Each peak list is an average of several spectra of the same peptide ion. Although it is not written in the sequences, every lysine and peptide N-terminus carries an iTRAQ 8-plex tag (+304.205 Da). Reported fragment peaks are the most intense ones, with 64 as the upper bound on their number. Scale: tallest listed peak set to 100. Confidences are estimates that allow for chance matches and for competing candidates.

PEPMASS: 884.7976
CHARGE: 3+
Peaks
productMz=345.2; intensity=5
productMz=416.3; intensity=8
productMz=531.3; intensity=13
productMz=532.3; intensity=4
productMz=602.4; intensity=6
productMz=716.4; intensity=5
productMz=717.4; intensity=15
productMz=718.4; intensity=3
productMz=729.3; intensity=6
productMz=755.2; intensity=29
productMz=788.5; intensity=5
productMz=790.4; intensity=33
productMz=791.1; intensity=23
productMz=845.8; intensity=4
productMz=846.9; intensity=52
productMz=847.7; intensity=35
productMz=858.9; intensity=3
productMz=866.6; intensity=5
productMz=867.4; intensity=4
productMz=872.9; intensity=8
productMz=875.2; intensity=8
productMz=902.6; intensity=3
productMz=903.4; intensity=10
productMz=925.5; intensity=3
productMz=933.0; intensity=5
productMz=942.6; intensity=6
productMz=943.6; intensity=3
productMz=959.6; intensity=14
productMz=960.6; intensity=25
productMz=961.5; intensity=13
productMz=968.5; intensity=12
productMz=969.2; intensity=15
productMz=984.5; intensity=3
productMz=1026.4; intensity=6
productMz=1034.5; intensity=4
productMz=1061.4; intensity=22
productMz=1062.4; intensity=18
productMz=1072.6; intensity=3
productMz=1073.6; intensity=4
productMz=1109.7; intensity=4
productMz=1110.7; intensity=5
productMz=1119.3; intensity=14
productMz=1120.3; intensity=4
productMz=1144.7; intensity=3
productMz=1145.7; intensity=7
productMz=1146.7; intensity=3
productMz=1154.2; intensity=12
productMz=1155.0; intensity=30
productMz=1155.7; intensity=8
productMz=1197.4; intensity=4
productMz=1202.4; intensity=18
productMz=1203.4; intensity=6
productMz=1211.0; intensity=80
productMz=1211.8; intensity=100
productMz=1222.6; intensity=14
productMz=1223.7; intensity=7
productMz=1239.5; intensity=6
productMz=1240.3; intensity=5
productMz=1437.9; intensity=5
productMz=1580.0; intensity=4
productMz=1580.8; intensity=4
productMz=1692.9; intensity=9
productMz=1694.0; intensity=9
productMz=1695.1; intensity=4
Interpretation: VQLAETYLSQAALGDAN[Deamidated]ADAIGR (99%)
Molecular formula: C107[13C]7H186N31[15N]O40
Calculated mass: 2651.3709 Da
Intensity explained: 62%
Cleavages seen: 15 of 22
Order taken from the database: V1-A4, E5-Y7, S9-Q10, G22-R23
Fragment matches: 1211.0 b21 2+; 846.9 b13 2+; 790.4 b12 2+; 1155.0 b20 2+; 755.2 b11 2+; 960.6 y10 or y19-NH3 2+; 1061.4 b18 2+ or y21 2+; 1202.4 b21-H2O 2+; 969.2 y19 2+; 717.4 y7; 959.6 b16-H2O 2+; 1222.6 b8; 1119.3 b19 2+; 531.3 y5; 968.5 b16 2+; 903.4 y9; 1692.9 b13; 1694.0 b13 isotope; 416.3 y4; 875.2 b14 2+; 1145.7 b20-H2O 2+; 1223.7 b8 isotope; 602.4 y6; 1437.9 b10; 788.5 y8; 933.0 b15 2+; 866.6 b14-H2O 2+; 345.2 y3; 1073.6 y11; 1109.7 b7; 1580.0 b12; 1580.8 b12 isotope; 1144.7 y12; 718.4 y7 isotope

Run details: The specimen is from Arabidopsis thaliana. Fragmentation technique: CID. Fragment m/z values are accurate only to about 0.5.